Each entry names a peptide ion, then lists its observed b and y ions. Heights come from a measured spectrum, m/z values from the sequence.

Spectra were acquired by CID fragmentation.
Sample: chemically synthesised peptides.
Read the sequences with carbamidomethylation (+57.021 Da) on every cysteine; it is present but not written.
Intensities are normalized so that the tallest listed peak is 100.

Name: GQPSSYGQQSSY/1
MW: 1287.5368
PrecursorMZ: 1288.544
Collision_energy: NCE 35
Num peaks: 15
457.204 1 b5
484.204 1 y4
612.262 1 y5
620.267 6 b6
669.284 3 y6
677.289 1 b7
805.348 5 b8
832.347 6 y7
919.379 5 y8
933.406 7 b9
1006.411 1 y9
1020.438 7 b10
1103.464 100 y10
1107.470 9 b11
1231.523 1 y11

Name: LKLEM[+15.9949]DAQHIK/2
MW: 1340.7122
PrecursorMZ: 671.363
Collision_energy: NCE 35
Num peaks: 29
242.186 20 b2
260.197 7 y2
316.178 1 b5++
355.270 12 b3
356.193 6 y6++
373.691 2 b6++
397.256 16 y3
409.210 6 b7++
429.711 7 y7++
473.239 19 b8++
484.313 10 b4
494.232 5 y8++
525.314 55 y4
541.769 73 b9++
550.774 39 y9++
596.352 56 y5
598.311 100 b10++
614.821 57 y10++
631.348 44 b5
711.378 20 y6
746.375 34 b6
817.412 10 b7
858.414 38 y7
945.471 21 b8
987.456 42 y8
1082.530 26 b9
1100.541 78 y9
1195.614 24 b10
1228.635 1 y10

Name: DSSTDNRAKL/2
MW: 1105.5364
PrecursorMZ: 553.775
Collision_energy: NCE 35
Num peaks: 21
203.066 3 b2
260.197 9 y2
290.098 1 b3
301.193 1 y5++
331.234 7 y3
388.662 5 b7++
391.146 2 b4
409.230 1 y7++
424.181 4 b8++
452.746 11 y8++
488.228 100 b9++
496.262 57 y9++
506.173 3 b5
601.378 2 y5
716.405 3 y6
776.317 10 b7
817.453 1 y7
847.354 36 b8
904.485 2 y8
975.449 10 b9
991.517 1 y9

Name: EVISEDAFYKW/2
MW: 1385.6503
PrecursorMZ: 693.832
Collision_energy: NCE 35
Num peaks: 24
205.097 25 y1
229.118 13 b2
333.192 83 y2
342.202 10 b3
415.198 1 y6++
429.234 3 b4
496.255 58 y3
523.235 8 y8++
558.277 5 b5
579.777 50 y9++
591.787 14 b10++
629.311 2 y10++
643.324 46 y4
673.304 7 b6
714.361 19 y5
744.341 11 b7
829.388 44 y6
891.409 23 b8
958.430 21 y7
1045.463 93 y8
1054.473 81 b9
1158.547 43 y9
1182.568 100 b10
1257.615 1 y10

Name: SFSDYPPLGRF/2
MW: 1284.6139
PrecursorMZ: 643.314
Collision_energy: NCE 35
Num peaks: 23
235.108 5 b2
295.176 1 y5++
322.140 3 b3
322.187 3 y2
343.703 4 y6++
379.209 13 y3
425.235 1 y7++
437.167 6 b4
482.748 1 y8++
492.293 1 y4
526.264 5 y9++
560.775 17 b10++
589.346 9 y5
600.230 39 b5
686.398 100 y6
697.283 4 b6
794.336 1 b7
849.462 10 y7
907.420 8 b8
964.441 5 b9
964.489 5 y8
1051.521 13 y9
1120.542 1 b10

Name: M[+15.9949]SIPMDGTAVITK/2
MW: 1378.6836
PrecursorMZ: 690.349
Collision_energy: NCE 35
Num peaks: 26
235.075 6 b2
248.160 3 y2
345.213 1 y7++
348.159 32 b3
361.245 6 y3
445.212 1 b4
460.313 2 y4
468.247 1 y9++
516.773 4 y10++
531.350 2 y5
573.315 9 y11++
576.252 4 b5
616.831 1 y12++
632.398 2 y6
689.419 1 y7
748.300 2 b7
804.446 6 y8
849.348 8 b8
920.385 3 b9
935.487 2 y9
1019.454 5 b10
1032.539 100 y10
1132.538 3 b11
1145.623 5 y11
1232.656 4 y12
1233.585 5 b12

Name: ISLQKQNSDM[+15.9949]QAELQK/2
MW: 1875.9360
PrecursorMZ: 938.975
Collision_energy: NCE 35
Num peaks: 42
275.171 3 y2
314.207 3 b3
388.255 33 y3
442.266 25 b4
450.251 1 b8++
489.732 1 y8++
517.298 30 y4
533.248 2 y9++
570.361 23 b5
581.282 2 b10++
588.335 26 y5
590.269 1 y10++
645.311 6 b11++
654.298 3 y11++
680.830 36 b12++
698.420 50 b6
716.394 15 y6
718.346 34 y12++
745.351 10 b13++
782.375 20 y13++
801.893 13 b14++
812.462 39 b7
838.917 65 y14++
863.429 100 y7
865.923 22 b15++
882.433 36 y15++
899.495 58 b8
978.456 25 y8
1014.521 95 b9
1065.488 54 y9
1161.557 22 b10
1179.531 90 y10
1289.615 41 b11
1307.590 61 y11
1360.653 23 b12
1435.685 39 y12
1489.695 40 b13
1563.743 3 y13
1602.779 27 b14
1676.827 1 y14
1730.838 4 b15
1763.859 1 y15

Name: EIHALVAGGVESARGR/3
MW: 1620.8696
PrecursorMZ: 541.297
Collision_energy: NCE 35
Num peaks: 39
175.119 5 y1
194.624 1 y3++
226.119 4 b4++
230.143 2 y4++
232.140 2 y2
243.134 5 b2
273.659 7 y5++
332.195 6 b6++
338.180 4 y6++
380.193 10 b3
396.224 5 b8++
416.225 7 y8++
444.736 30 y9++
451.230 19 b4
459.279 9 y4
474.269 14 b10++
480.254 59 y10++
529.789 100 y11++
546.311 13 y5
564.314 5 b5
582.306 7 b12++
586.331 87 y12++
621.849 98 y13++
663.382 9 b6
675.353 10 y6
690.379 40 y14++
695.875 10 b14++
724.386 10 b15++
734.420 11 b7
746.921 16 y15++
774.422 4 y7
791.441 3 b8
831.443 2 y8
848.462 2 b9
888.465 2 y9
947.531 1 b10
1058.570 1 y11
1076.573 1 b11
1163.605 1 b12

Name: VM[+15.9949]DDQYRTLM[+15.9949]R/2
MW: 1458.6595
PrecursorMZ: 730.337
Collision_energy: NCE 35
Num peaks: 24
247.111 1 b2
322.154 1 y2
346.697 1 y5++
362.138 1 b3
428.229 1 y6++
435.238 1 y3
462.698 1 b7++
477.165 3 b4
492.258 100 y7++
513.221 2 b8++
536.286 4 y4
549.772 75 y8++
605.224 1 b5
607.285 6 y9++
643.281 2 b10++
692.387 2 y5
768.287 2 b6
855.451 1 y6
924.388 3 b7
983.509 2 y7
1025.436 1 b8
1138.520 4 b9
1213.563 1 y9
1285.555 7 b10

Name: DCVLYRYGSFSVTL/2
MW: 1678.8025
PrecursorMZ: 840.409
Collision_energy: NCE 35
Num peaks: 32
233.150 1 y2
276.065 3 b2
332.218 3 y3
375.133 8 b3
419.250 10 y4
488.217 8 b4
514.237 1 b8++
515.272 1 y9++
557.753 1 b9++
566.318 5 y5
631.287 4 b10++
651.281 10 b5
653.346 6 y11++
653.350 6 y6
674.803 17 b11++
710.372 19 y7
724.337 30 b12++
774.861 100 b13++
782.895 2 y13++
807.382 26 b6
873.435 12 y8
970.445 25 b7
1027.467 21 b8
1029.536 19 y9
1114.499 16 b9
1192.600 17 y10
1261.567 56 b10
1305.684 10 y11
1348.599 13 b11
1404.752 2 y12
1447.667 45 b12
1548.715 1 b13